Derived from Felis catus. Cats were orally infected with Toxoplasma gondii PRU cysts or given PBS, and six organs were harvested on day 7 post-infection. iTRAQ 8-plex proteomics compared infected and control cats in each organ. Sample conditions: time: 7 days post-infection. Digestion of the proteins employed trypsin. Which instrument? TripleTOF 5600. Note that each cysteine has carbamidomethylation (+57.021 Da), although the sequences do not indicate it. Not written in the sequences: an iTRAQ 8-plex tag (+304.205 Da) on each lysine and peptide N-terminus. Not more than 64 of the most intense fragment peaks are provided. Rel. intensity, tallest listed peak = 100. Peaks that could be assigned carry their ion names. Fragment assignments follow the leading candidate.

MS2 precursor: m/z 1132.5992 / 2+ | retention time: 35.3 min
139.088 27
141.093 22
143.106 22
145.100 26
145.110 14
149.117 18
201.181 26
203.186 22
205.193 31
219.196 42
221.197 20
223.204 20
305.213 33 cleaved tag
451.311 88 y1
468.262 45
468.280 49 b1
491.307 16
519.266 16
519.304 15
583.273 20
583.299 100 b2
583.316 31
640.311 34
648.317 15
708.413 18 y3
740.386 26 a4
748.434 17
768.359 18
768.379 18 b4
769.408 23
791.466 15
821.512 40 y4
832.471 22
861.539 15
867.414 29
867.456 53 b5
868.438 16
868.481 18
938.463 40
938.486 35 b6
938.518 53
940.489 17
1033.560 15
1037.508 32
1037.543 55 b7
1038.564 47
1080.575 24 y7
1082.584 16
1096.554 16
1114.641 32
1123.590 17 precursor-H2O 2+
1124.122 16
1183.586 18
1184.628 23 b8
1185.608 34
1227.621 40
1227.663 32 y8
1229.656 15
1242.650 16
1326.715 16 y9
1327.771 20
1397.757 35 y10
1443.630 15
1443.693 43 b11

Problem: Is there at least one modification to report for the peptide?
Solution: No modification to report.

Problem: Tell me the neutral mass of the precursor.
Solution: 2263.184 Da. Working: subtract the proton mass 1.00728 from the m/z, then multiply by 2.

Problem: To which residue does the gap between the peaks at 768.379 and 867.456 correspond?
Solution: Observed 99.077, residue mass 99.068, matched to valine (V).

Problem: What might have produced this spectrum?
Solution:
1. YDGQVAVFGSDLQEK - confident

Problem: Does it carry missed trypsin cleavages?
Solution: No site was missed.

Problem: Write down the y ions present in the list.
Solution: y1, y3, y4, y7, y8, y9 and y10.

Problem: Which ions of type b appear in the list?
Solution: b1, b2, b4, b5, b6, b7, b8 and b11.